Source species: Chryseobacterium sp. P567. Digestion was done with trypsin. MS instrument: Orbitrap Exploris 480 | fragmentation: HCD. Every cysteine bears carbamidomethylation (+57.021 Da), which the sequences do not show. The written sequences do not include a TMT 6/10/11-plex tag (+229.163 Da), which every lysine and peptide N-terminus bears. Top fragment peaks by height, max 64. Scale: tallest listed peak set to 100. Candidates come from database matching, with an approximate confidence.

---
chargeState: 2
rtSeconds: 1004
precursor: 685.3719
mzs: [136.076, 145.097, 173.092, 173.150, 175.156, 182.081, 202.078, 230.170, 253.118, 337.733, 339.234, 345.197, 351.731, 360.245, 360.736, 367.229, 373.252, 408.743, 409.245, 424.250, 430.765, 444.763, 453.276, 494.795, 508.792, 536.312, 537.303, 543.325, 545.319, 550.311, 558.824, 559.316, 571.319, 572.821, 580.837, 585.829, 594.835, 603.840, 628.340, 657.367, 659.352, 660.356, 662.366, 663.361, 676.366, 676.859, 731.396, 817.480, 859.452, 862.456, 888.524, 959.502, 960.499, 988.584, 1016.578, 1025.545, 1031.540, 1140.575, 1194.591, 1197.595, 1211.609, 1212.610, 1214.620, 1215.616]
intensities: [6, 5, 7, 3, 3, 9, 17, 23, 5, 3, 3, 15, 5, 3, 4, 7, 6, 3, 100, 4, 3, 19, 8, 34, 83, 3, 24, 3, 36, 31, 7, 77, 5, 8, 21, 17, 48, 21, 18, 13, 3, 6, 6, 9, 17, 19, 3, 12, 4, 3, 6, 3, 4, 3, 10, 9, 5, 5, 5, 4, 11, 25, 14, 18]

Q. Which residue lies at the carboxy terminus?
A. Y (tyrosine).

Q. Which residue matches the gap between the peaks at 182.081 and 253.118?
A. The peaks are 71.037 apart, matching alanine (A) with residue mass 71.037.

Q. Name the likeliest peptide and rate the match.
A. DKDAQTAY [very strong, 98%]

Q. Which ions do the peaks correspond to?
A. Y immonium (136.076) | internal TA-CO (145.097) | internal TA (173.092) | y1 (182.081) | cleaved tag (230.170) | y2 (253.118) | b1 (345.197) | b4^2 (444.763) | b5^2 (508.792) | b6-H2O^2 (550.311) | b6^2 (559.316) | b7-H2O^2 (585.829) | b7^2 (594.835) | precursor-H2O^2 (676.366) | precursor-NH3^2 (676.859) | b3 (817.480) | b4 (888.524) | a5 (988.584) | b5 (1016.578) | y7 (1025.545)

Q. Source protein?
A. Tetratricopeptide repeat protein (EU348_00025, A0A411DH07, Chryseobacterium indologenes), residues 880 to 887.

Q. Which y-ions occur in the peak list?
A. y1, y2 and y7.